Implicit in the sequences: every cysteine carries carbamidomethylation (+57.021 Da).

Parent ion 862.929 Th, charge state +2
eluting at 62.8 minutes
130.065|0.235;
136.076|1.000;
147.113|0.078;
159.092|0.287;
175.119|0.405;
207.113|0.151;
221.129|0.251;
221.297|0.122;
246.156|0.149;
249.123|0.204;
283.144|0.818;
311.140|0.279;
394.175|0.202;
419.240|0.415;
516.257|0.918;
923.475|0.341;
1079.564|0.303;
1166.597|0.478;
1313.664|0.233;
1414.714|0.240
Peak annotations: y1 (175.119), y2 (246.156), y7 (923.475), y9 (1079.564), y10 (1166.597), y11 (1313.664), y12 (1414.714), b2 (311.140), b3-H2O (394.175), a2 (283.144), internal FT-CO (221.129), internal FT (249.123), immonium Y (136.076)
Top candidate: YFTFSGVCQYLLAR (very strong)
Mods: only the fixed ones | Molecular formula: C81H117N19O21S | Monoisotopic mass: 1723.8392 Da | Matched intensity: 69% | Protein: von Willebrand factor (VWF, A0A9L0R734) | Residues: 518-531 | Precursor neutral mass: 1723.843 Da | Residues whose order the peaks leave open: Y1-F2, G6-V7, C8-L12

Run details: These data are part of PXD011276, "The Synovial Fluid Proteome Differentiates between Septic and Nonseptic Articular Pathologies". The sample comes from Equus caballus. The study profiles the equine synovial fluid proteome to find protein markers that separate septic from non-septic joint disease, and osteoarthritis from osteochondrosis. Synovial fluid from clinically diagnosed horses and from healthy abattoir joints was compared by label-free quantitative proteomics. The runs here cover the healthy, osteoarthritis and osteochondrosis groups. The proteins underwent trypsin digestion. MS/MS acquired on Q Exactive.